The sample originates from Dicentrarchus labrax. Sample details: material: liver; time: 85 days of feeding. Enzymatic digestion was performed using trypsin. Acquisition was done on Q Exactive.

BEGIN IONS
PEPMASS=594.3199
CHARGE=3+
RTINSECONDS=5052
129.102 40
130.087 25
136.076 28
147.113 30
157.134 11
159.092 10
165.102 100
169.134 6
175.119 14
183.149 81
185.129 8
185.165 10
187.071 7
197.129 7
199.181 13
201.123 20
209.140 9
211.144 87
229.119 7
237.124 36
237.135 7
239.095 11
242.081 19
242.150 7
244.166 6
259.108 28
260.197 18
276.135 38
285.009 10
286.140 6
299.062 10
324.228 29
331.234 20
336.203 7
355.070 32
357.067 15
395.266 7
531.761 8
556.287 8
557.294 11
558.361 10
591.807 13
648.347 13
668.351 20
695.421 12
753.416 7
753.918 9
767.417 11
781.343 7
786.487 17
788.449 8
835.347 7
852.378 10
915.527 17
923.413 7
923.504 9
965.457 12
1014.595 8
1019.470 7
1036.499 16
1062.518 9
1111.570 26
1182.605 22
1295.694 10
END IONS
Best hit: FQPLLAGMNNHNIALK
Confidence: 99%
Also possible: nothing close
Modifications: none | Mass error: -4.2 ppm | Backbone bonds with an ion: 10 of 15 | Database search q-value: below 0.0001 | Measured neutral mass: 1779.938 Da | Residues whose order the peaks leave open: F1-Q2, P3-L4, G7-M8, N12-I13
Assignments: 129.102 (y1-H2O), 130.087 (y1-NH3), 147.113 (y1), 242.150 (internal-LAG), 259.108 (b2-NH3), 260.197 (y2), 276.135 (b2), 324.228 (internal-PLL), 331.234 (y3), 395.266 (internal-PLLA), 556.287 (y10^2), 558.361 (y5), 591.807 (y11^2), 648.347 (y12^2), 695.421 (y6), 753.416 (y14^2), 753.918 (y14^2 13C), 923.504 (y8), 1111.570 (y10), 1182.605 (y11), 1295.694 (y12)